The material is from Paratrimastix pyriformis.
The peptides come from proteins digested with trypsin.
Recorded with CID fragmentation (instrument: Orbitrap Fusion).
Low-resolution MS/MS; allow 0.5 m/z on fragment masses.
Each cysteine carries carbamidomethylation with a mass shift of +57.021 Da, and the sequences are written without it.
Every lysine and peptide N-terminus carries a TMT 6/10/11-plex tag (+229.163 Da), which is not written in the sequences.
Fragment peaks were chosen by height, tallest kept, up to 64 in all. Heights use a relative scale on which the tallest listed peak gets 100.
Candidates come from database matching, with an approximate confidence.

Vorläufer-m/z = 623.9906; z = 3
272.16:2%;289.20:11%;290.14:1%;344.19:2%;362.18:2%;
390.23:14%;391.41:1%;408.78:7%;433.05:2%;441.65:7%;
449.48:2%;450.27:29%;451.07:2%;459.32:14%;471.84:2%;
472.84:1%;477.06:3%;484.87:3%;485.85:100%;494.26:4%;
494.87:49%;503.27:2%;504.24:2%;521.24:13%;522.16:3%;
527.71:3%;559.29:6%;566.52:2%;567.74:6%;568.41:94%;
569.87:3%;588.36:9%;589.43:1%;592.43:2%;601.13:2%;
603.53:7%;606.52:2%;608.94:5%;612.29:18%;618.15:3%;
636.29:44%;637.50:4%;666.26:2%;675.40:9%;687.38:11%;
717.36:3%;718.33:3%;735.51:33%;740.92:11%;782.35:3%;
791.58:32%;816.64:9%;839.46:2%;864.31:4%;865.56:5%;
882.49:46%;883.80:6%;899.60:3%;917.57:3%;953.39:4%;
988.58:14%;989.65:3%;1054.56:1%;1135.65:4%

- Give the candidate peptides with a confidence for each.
  TGTVVETAFVDMTNR, probability 0.99

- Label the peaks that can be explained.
  272.16  y2-NH3
289.20  y2
390.23  y3
391.41  y3 13C
441.65  y7++
450.27  b7-H2O++
459.32  b7++
485.85  b8-H2O++
494.87  b8++
503.27  y4-H2O
521.24  y4
522.16  y4 13C
527.71  y9++
559.29  b9-H2O++
568.41  b9++
588.36  b4
589.43  b4 13C
592.43  y10++
608.94  b10-H2O++
636.29  y5
675.40  b11++
687.38  b5
717.36  y6-H2O
718.33  y6-NH3
735.51  y6
740.92  b12++
791.58  b13++
816.64  b6
882.49  y7
899.60  b7-H2O
917.57  b7
953.39  y8
988.58  b8
989.65  b8 13C
1054.56  y9
1135.65  b9

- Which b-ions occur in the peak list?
  b4, b5, b6, b7, b8, b9, b11, b12 and b13.

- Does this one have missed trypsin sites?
  The peptide contains none.

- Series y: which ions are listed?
  y2, y3, y4, y5, y6, y7, y8, y9 and y10.